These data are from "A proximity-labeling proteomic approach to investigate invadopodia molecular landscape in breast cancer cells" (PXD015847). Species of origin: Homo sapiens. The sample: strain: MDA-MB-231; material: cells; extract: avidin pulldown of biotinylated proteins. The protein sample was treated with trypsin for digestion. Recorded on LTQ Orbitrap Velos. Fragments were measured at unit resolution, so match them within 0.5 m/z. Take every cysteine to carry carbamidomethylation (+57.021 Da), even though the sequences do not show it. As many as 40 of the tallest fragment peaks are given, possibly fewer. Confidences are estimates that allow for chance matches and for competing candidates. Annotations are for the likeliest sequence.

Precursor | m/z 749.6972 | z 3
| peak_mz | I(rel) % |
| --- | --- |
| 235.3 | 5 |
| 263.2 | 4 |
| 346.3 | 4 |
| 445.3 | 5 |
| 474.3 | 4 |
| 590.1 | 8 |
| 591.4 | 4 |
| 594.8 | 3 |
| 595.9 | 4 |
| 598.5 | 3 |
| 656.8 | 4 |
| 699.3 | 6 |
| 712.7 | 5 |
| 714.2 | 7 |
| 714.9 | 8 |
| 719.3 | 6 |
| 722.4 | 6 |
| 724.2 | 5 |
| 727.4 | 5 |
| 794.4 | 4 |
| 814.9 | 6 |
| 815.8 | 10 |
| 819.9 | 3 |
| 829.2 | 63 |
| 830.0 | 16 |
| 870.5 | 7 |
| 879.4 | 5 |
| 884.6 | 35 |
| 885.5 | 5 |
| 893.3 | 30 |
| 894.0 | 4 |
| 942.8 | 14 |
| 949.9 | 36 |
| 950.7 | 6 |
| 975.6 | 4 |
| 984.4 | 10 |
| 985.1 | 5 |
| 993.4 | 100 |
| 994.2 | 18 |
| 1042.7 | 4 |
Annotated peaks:
  235.3 a2
  263.2 b2
  346.3 b3-H2O
  445.3 b4-H2O
  591.4 b5
  598.5 b10 2+
  722.4 y6
  829.2 y14 2+
  884.6 b15 2+
  893.3 y15 2+
  942.8 y16 2+
  984.4 y17-H2O 2+ or y17-NH3 2+
  993.4 y17 2+
ID: YVTVQPYTS(+27.99)QSKDEIGFEK
How sure: very low, 15%
Lower-ranked matches: YVTVQPYTSQS(+27.99)KDEIGFEK, very low, 10%; YVTVQPYT(+27.99)SQSKDEIGFEK, very low, 10%